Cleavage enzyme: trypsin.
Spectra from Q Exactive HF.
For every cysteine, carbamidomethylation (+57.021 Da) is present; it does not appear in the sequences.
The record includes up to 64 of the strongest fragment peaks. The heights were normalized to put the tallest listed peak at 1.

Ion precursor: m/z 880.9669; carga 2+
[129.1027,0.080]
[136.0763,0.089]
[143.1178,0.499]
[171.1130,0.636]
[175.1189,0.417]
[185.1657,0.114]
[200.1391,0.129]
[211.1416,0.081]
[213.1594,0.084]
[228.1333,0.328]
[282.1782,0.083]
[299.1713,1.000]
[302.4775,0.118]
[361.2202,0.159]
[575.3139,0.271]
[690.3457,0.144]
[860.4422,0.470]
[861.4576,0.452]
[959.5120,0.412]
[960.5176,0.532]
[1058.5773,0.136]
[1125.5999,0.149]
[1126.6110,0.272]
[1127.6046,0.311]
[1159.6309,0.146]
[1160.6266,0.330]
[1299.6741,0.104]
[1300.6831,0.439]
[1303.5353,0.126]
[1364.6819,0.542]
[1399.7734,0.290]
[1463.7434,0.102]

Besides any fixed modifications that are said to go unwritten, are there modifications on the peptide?
Yes, record oxidation on M6.

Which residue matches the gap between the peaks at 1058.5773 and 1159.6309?
The observed gap, 101.0536, agrees with the residue mass of threonine (T), 101.0477.

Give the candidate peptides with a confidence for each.
AVQVGM[Oxidation]TVVGLDVDSVR, near certain

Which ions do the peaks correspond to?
{"b3": 299.17, "b2": 171.11, "a2": 143.12, "y8": 860.44, "y1": 175.12, "y9": 959.51, "VQ internal": 228.13, "y5": 575.31, "y3": 361.22, "y11": 1159.63, "y6": 690.35, "y10": 1058.58, "VQ-CO internal": 200.14}

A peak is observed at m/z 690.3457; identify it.
m/z 690.3457 is y6: the last 6 residues (DVDSVR), charge 1+.

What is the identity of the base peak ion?
What appears at m/z 299.1713 is b3, namely the first 3 residues (AVQ), charge 1+.